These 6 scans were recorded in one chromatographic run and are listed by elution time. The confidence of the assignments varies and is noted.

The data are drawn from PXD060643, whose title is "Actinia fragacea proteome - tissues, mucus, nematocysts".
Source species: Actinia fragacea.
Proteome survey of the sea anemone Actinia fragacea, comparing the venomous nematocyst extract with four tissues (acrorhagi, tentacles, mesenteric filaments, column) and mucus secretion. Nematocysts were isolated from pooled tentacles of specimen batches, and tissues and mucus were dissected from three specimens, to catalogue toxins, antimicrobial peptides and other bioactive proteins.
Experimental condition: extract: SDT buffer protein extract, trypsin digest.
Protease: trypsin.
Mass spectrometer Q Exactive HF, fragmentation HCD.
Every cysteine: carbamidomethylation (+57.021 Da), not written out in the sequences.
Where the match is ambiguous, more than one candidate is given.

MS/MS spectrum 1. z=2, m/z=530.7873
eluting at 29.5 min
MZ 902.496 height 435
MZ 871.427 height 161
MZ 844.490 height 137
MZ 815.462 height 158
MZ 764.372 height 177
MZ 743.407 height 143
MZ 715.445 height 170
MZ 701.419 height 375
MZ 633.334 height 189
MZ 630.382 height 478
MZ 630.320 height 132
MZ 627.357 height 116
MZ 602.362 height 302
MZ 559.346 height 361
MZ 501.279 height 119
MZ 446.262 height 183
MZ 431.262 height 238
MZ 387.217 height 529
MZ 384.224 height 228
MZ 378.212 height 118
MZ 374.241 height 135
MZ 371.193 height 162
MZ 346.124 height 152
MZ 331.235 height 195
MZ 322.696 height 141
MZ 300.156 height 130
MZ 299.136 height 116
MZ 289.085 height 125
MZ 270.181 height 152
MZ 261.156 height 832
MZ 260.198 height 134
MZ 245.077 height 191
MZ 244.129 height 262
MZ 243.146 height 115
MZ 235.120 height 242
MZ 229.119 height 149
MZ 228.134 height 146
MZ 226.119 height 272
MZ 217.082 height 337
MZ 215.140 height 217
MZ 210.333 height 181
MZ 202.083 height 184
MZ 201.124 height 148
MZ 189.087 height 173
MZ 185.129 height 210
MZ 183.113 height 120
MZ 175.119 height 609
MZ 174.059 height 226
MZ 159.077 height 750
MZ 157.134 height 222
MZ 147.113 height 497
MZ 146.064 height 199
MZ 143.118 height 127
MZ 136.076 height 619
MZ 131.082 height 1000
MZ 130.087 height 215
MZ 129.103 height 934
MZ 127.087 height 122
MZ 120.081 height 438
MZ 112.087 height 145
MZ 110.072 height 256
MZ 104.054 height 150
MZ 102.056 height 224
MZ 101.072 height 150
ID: SASNAALDALK
Estimated confidence: confident
Assigned peaks:
- 129.103: y1-H2O
- 130.087: y1-NH3
- 131.082: a2
- 147.113: y1
- 159.077: b2
- 260.198: y2
- 300.156: int(ALD)
- 331.235: y3
- 371.193: int(AALD)
- 446.262: y4
- 559.346: y5
- 630.382: y6
- 701.419: y7
- 815.462: y8
- 902.496: y9

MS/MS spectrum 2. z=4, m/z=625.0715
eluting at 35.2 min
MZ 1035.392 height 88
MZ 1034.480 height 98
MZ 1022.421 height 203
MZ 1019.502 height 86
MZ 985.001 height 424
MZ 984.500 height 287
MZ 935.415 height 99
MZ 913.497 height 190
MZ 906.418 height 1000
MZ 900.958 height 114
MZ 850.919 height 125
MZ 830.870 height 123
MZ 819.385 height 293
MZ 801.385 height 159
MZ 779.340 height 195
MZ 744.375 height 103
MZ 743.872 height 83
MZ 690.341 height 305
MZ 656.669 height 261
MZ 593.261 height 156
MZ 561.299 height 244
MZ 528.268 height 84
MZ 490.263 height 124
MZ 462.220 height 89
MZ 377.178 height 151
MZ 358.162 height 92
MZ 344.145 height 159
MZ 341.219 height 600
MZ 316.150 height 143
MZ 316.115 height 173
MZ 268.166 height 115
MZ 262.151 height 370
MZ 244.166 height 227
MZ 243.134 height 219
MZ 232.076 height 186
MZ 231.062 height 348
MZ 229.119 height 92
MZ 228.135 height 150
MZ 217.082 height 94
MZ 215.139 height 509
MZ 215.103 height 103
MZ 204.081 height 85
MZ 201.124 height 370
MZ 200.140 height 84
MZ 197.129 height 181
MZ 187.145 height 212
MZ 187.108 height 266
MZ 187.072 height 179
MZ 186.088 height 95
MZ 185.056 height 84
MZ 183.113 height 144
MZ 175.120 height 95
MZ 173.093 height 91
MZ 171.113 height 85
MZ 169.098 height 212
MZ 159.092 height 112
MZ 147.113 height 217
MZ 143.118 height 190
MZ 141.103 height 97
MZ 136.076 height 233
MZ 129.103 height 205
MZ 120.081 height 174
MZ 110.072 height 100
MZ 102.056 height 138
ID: IEDAVPAVVDGESKKEEN[Deamidated]GSVPPK selected as M+2
Estimated confidence: likely
Assigned peaks:
- 102.056: imm(E)
- 129.103: y1-H2O
- 147.113: y1
- 171.113: y3(2+)
- 215.139: a2
- 243.134: b2
- 244.166: y2
- 268.166: int(AVP)
- 316.115: int(EDA)
- 341.219: y3
- 358.162: b3
- 528.268: b5
- 656.669: y19(3+)
- 743.872: y14(2+)
- 744.375: y14(2+) 13C
- 801.385: y15(2+)
- 850.919: y16(2+)
- 984.500: y19(2+)
- 985.001: y19(2+) 13C

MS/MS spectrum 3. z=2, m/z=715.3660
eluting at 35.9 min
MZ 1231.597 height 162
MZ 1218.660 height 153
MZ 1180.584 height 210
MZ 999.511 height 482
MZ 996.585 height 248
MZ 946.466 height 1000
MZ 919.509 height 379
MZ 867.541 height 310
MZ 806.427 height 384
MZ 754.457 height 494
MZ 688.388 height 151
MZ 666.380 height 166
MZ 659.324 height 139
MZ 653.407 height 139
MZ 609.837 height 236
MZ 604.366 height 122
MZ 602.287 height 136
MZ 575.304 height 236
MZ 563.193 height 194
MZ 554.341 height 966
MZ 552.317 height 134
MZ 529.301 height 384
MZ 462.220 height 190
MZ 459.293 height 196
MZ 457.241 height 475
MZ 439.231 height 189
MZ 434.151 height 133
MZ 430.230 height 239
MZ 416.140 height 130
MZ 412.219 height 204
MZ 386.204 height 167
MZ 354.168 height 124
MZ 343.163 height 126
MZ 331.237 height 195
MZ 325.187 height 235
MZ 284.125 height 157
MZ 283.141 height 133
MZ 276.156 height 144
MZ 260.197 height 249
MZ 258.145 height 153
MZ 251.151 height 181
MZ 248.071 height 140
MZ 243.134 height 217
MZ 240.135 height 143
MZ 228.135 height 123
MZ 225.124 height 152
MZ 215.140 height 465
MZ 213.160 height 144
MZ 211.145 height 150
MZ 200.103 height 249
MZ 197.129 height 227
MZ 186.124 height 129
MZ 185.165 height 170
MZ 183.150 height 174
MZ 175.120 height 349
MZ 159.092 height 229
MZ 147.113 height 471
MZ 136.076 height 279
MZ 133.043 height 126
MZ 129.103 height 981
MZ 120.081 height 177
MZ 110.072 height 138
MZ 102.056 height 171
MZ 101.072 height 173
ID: ELEANNAILADEK
Estimated confidence: probable
Assigned peaks:
- 102.056: a1
- 129.103: y1-H2O
- 147.113: y1
- 215.140: a2
- 225.124: b2-H2O
- 243.134: b2
- 258.145: y2-H2O
- 276.156: y2
- 354.168: b3-H2O
- 462.220: y4
- 575.304: y5
- 688.388: y6

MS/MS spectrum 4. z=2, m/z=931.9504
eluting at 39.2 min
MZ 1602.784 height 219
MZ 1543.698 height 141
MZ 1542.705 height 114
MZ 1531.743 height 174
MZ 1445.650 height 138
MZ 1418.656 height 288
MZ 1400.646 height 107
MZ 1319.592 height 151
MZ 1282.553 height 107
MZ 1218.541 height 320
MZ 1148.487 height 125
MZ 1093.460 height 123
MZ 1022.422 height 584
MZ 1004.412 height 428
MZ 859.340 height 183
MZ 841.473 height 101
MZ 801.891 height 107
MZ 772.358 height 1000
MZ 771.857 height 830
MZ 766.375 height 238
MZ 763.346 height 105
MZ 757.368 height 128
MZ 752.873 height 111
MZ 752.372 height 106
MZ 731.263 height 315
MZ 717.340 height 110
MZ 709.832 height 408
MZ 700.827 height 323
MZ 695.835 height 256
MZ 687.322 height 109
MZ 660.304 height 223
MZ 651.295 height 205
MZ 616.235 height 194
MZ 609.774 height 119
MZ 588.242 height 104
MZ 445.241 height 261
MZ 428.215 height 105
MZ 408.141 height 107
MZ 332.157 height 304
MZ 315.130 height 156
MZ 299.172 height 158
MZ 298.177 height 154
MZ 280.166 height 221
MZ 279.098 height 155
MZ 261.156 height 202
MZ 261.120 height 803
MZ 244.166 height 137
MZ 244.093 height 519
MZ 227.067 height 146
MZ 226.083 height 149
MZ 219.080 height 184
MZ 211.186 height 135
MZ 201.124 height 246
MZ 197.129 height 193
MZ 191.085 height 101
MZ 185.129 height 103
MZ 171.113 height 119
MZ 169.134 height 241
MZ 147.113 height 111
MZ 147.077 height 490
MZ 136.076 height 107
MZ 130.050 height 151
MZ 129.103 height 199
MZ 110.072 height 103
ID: YDEAHDKYPVTVLANQ
Estimated confidence: confident
Assigned peaks:
- 110.072: imm(H)
- 130.050: y1-NH3
- 136.076: imm(Y)
- 147.077: y1
- 169.134: int(PV-CO)
- 185.129: int(LA)
- 197.129: int(PV)
- 201.124: int(VT)
- 244.093: y2-NH3
- 261.120: y2
- 279.098: b2
- 280.166: int(PVT-H2O)
- 298.177: int(PVT)
- 299.172: int(LAN)
- 315.130: y3-NH3
- 332.157: y3
- 408.141: b3
- 428.215: y4-NH3
- 445.241: y4
- 588.242: a5
- 609.774: b10(2+)
- 616.235: b5
- 651.295: b11-H2O(2+)
- 660.304: b11(2+)
- 700.827: b12-H2O(2+)
- 709.832: b12(2+)
- 731.263: b6
- 757.368: b13-H2O(2+)
- 766.375: b13(2+)
- 801.891: b14(2+)
- 841.473: y8
- 1004.412: b8-H2O
- 1022.422: b8
- 1218.541: b10
- 1319.592: b11
- 1400.646: b12-H2O
- 1418.656: b12
- 1531.743: b13
- 1602.784: b14

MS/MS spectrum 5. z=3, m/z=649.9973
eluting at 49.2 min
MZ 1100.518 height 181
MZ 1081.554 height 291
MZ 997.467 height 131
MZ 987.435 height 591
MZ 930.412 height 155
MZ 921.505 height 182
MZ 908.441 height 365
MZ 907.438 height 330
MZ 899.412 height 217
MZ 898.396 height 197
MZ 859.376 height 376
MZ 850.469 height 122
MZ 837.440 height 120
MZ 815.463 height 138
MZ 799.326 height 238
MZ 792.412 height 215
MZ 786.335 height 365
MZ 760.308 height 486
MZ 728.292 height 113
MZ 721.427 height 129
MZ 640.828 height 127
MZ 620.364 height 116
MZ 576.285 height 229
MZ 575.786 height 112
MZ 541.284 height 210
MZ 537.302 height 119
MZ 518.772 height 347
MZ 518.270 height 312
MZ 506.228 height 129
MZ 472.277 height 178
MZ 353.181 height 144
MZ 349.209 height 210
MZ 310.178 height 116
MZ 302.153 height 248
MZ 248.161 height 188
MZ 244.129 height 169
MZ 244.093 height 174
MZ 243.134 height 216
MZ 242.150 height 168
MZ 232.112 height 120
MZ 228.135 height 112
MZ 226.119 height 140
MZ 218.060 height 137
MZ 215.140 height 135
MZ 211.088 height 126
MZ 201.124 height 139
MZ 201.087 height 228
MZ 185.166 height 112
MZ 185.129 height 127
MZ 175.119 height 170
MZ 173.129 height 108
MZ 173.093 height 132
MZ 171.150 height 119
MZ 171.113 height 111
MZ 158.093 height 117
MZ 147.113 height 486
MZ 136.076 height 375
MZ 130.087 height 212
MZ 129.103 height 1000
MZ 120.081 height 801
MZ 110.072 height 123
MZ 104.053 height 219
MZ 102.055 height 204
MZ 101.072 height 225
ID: QERENELQAELLNAYK
Estimated confidence: probable
Assigned peaks:
- 101.072: a1
- 102.055: imm(E)
- 129.103: y1-H2O
- 130.087: y1-NH3
- 136.076: imm(Y)
- 147.113: y1
- 310.178: y2
- 721.427: y6
- 786.335: b6
- 850.469: y7
- 921.505: y8

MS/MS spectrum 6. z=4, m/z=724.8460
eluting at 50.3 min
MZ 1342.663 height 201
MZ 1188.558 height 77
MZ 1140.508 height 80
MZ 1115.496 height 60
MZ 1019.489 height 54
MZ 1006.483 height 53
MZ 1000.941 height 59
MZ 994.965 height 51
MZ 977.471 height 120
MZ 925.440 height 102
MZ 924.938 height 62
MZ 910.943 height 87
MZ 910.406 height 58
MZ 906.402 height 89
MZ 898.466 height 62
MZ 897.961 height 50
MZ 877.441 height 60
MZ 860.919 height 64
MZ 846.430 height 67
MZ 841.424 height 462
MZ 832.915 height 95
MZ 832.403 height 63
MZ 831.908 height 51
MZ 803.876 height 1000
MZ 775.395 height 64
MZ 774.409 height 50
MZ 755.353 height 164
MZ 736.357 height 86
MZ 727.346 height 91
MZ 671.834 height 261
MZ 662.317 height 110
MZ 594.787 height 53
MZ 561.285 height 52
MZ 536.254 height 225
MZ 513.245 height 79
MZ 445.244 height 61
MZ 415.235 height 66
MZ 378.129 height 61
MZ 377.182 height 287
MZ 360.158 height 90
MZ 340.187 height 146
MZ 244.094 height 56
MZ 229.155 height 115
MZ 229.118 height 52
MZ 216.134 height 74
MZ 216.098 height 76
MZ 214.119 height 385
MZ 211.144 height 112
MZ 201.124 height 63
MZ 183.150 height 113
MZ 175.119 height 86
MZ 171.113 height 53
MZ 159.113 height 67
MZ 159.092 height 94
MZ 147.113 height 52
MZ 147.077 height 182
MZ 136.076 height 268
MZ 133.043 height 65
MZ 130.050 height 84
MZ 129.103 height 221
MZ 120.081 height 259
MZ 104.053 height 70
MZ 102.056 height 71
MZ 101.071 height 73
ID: EPSKPQTCFTLPGESYEDALNRAER selected as M+1
Estimated confidence: probable
Assigned peaks:
- 101.071: imm(Q)
- 102.056: a1
- 120.081: imm(F)
- 133.043: imm(C(cam))
- 136.076: imm(Y)
- 175.119: y1
- 415.235: y7(2+)
- 536.254: y14(3+)
- 662.317: y11(2+)
- 755.353: y13(2+)
- 803.876: y14(2+)
- 910.406: b8-H2O
- 910.943: y16(2+)